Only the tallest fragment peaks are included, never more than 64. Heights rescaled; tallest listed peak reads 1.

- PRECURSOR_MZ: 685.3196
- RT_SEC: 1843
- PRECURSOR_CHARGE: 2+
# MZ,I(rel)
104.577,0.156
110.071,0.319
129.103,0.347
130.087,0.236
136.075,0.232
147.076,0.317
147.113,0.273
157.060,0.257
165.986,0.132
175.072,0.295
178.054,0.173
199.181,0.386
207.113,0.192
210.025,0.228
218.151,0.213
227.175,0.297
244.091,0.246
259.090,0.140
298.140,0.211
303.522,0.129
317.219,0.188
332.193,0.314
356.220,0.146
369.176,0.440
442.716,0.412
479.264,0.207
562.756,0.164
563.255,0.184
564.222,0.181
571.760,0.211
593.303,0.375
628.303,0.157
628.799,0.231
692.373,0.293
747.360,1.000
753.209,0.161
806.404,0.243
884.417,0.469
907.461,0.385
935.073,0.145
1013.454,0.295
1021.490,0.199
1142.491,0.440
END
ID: SSSSNTNVNFNAK (0.99)
Modifications: none | Calculated mass: 1368.6270 Da | Precursor mass error: -1.7 ppm | Cleavages seen: 10 of 12 | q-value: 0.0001 | Measured neutral mass: 1368.625 Da | Residues whose order the peaks leave open: none
Interpreted peaks:
y1-H2O+	129.103
y1-NH3+	130.087
a2+	147.076
y1+	147.113
b2-H2O+	157.060
b2+	175.072
y2+	218.151
b3-H2O+	244.091
y3+	332.193
y4+	479.264
b6+	564.222
y5+	593.303
y6+	692.373
y7+	806.404
y8+	907.461
y9+	1021.490

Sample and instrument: The digestion used trypsin. Note that the data were acquired on Q Exactive with HCD fragmentation.